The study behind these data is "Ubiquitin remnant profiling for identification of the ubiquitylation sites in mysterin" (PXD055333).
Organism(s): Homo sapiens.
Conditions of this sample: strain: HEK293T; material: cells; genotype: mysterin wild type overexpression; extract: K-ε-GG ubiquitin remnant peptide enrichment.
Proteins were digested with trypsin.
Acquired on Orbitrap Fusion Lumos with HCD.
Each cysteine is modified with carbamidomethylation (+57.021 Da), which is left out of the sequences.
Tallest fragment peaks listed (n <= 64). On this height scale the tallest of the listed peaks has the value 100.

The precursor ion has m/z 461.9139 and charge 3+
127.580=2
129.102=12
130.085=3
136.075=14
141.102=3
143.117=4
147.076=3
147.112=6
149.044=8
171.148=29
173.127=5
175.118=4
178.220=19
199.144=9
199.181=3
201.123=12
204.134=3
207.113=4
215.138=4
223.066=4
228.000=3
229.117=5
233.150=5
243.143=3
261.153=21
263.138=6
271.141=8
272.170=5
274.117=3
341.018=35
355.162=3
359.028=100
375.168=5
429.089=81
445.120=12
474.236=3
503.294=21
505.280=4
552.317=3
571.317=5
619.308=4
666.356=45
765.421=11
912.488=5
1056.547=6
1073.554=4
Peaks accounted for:
147.112  y1 +K
204.134  y2 +G
261.153  y3 +G
503.294  y4 +K[GG]
666.356  y5 +Y
765.421  y6 +V
912.488  y7 +F
1056.547  y9 +GS
199.144  b2 +VV
619.308  b6
129.102  y1-H2O
130.085  y1-NH3
243.143  y3-H2O
171.148  a2
505.280  int VYK[GG]
136.075  imm. Y
Peptide matches:
1. VVEGSFVYK[GG]GGK (prob. 99%)
Share of listed intensity explained: 36%; Backbone bonds with an ion: 9 of 11; From protein: Rab GDP dissociation inhibitor alpha (GDI1, P31150); Observed mass: 1382.720 Da